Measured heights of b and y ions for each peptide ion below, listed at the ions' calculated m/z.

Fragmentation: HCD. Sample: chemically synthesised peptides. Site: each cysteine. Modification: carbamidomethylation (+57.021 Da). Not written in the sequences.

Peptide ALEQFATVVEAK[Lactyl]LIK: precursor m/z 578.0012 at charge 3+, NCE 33
peak 147.113 390 <y1>
peak 185.128 232 <b2>
peak 187.144 22 <y3^2+>
peak 260.197 174 <y2>
peak 314.171 61 <b3>
peak 373.281 185 <y3>
peak 436.776 58 <y7^2+>
peak 442.230 110 <b4>
peak 573.397 199 <y4>
peak 589.298 172 <b5>
peak 644.434 501 <y5>
peak 660.335 87 <b6>
peak 761.383 103 <b7>
peak 773.477 1000 <y6>
peak 860.451 65 <b8>
peak 872.545 771 <y7>
peak 959.520 23 <b9>
peak 971.614 149 <y8>
peak 1072.661 79 <y9>
peak 1143.698 65 <y10>
peak 1290.767 36 <y11>

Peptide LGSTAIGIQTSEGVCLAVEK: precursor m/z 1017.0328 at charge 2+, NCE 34
peak 147.113 181 <y1>
peak 171.113 155 <b2>
peak 258.145 347 <b3>
peak 276.155 195 <y2>
peak 375.224 199 <y3>
peak 430.230 479 <b5>
peak 446.261 319 <y4>
peak 543.314 56 <b6>
peak 559.345 133 <y5>
peak 600.335 159 <b7>
peak 713.419 65 <b8>
peak 719.376 547 <y6>
peak 818.444 82 <y7>
peak 875.466 352 <y8>
peak 1004.508 144 <y9>
peak 1091.540 340 <y10>
peak 1192.588 620 <y11>
peak 1320.646 556 <y12>
peak 1433.730 157 <y13>
peak 1490.752 1000 <y14>
peak 1603.836 228 <y15>
peak 1674.873 61 <y16>

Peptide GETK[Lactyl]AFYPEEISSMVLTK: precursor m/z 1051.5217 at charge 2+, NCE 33
peak 147.113 97 <y1>
peak 187.071 137 <b2>
peak 248.160 126 <y2>
peak 288.119 79 <b3>
peak 361.245 156 <y3>
peak 460.313 120 <y4>
peak 559.272 164 <b5>
peak 591.353 75 <y5>
peak 678.385 141 <y6>
peak 706.341 71 <b6>
peak 765.417 216 <y7>
peak 869.404 30 <b7>
peak 878.502 117 <y8>
peak 1007.544 199 <y9>
peak 1136.587 53 <y10>
peak 1233.640 1000 <y11>
peak 1396.703 395 <y12>
peak 1543.771 271 <y13>
peak 1614.808 117 <y14>